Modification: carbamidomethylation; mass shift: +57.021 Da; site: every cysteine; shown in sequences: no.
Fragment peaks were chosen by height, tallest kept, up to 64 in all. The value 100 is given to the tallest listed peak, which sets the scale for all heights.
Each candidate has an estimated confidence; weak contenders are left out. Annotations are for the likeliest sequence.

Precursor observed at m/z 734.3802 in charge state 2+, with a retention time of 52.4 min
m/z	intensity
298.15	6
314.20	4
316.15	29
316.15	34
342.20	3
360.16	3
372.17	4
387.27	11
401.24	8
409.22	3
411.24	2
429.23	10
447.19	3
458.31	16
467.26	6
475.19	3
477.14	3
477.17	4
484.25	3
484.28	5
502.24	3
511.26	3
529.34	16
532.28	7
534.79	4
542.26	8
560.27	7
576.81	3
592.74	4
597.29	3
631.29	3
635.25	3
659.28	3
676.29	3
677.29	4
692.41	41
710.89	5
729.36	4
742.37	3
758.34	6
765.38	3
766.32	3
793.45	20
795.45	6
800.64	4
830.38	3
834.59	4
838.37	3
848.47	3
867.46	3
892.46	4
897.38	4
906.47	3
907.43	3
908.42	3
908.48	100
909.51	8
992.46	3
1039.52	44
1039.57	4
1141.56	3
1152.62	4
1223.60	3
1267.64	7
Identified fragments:
387.27: y3
458.31: y4
529.34: y5
692.41: y6
793.45: y7
908.48: y8
1039.52: y9
1152.62: y10
576.81: y10++
1267.64: y11
316.15: b3
429.23: b4
560.27: b5
511.26: y9-H2O++
542.26: b5-H2O
758.34: b7-H2O
401.24: a4
532.28: a5
342.20: internal-LDL
Peptide call: SLDLMDTYAALVR, probability 99%
Monoisotopic mass: 1466.7439 Da | Mass error: +1.3 ppm | Matched intensity: 64% | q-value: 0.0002 | Protein match: Branched-chain-amino-acid aminotransferase (ilvE, A0A0H3CB77) | Residues: 277-289 | Species: Caulobacter vibrioides | Specificity: one end was not made by the enzyme | Order not shown by the fragments: S1-L2, L11-R13

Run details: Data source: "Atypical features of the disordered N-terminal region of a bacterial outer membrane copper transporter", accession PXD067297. The biological source of the sample is Caulobacter vibrioides NA1000. The sample: strain: NA1000; medium: PYE. Enzyme: trypsin. The measurements were made on timsTOF Pro.